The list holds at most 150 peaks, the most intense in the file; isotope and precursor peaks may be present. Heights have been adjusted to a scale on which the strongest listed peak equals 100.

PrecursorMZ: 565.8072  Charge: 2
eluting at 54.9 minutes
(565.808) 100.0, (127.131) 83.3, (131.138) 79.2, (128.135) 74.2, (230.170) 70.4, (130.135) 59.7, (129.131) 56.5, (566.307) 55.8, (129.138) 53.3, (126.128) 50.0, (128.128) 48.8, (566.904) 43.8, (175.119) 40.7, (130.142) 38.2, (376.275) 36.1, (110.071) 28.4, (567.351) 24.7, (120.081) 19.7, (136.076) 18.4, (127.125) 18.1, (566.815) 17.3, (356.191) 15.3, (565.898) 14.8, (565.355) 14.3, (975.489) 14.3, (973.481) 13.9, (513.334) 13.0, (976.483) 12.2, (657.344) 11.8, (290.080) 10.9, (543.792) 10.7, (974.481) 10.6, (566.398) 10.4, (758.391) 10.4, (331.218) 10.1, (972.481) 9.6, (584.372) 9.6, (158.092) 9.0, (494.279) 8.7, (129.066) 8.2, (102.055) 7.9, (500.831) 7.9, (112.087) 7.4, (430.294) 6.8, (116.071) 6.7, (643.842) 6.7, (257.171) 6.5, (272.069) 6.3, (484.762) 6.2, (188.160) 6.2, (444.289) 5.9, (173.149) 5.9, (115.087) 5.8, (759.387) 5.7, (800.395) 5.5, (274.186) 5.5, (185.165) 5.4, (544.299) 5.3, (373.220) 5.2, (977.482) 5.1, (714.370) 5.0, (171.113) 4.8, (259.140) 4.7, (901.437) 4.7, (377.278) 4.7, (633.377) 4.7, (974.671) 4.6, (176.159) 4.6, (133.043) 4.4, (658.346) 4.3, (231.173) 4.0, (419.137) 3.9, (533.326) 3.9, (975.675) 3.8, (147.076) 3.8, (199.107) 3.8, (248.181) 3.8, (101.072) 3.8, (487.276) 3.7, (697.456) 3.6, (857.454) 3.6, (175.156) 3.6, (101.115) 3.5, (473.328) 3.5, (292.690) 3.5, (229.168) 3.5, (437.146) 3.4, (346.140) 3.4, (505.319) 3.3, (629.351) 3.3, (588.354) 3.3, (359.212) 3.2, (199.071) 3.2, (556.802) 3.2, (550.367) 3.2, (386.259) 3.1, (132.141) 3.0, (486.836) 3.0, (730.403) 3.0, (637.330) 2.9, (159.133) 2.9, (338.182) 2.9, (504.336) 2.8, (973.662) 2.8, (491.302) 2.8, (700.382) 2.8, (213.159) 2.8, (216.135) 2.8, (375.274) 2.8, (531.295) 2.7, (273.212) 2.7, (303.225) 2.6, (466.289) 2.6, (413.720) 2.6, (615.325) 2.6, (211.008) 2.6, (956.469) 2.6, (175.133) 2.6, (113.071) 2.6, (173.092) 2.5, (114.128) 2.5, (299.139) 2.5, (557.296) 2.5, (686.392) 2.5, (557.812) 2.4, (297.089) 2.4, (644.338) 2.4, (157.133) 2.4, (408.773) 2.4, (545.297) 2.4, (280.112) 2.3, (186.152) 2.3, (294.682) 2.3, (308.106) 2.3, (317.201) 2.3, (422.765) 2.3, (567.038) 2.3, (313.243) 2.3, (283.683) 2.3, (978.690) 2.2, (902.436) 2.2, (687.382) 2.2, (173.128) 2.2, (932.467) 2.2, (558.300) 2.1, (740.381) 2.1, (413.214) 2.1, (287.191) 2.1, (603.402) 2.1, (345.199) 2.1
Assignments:
- R-NH3 immonium, 112.087
- tag reporter, 126.128
- tag reporter, 127.125
- tag reporter, 127.131
- tag reporter, 128.128
- tag reporter, 128.135
- tag reporter, 129.131
- tag reporter, 129.138
- tag reporter, 130.135
- tag reporter, 130.142
- tag reporter, 131.138
- tag reporter iso1, 132.141
- Y immonium, 136.076
- y1-NH3, 158.092
- y1, 175.119
- cleaved tag, 230.170
- cleaved tag iso1, 231.173
- y2-NH3, 259.140
- a1, 303.225
- b1, 331.218
- y3-NH3, 356.191
- y3, 373.220
- a2, 466.289
- b2, 494.279
- parent-H2O²⁺, 556.802
- parent-NH3²⁺, 557.296
- parent²⁺, 565.808
- parent²⁺ iso1, 566.307
- a3, 629.351
- y5, 637.330
- b3, 657.344
- b3 iso1, 658.346
- b4-H2O, 740.381
- b4, 758.391
- y6, 800.395
Match: [TMT6plex]-TYYTPTR
Match confidence: 0.95
PTMs: a TMT 6/10/11-plex tag on the N-terminus
Elemental formula: C49[13C]4H80N11[15N]O15
Error: +2.5 ppm
Explained intensity: 59%
Protein match: Ly-6/neurotoxin-like protein 1 (LOC119864752, A0A8C0S5P9)
Protein's organism: Canis lupus

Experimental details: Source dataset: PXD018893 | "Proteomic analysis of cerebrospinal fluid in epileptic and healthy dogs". Sample origin: Canis lupus familiaris. Experimental condition: material: cerebrospinal fluid. Proteolysis was carried out with trypsin. Instrument for these spectra: Q Exactive Plus.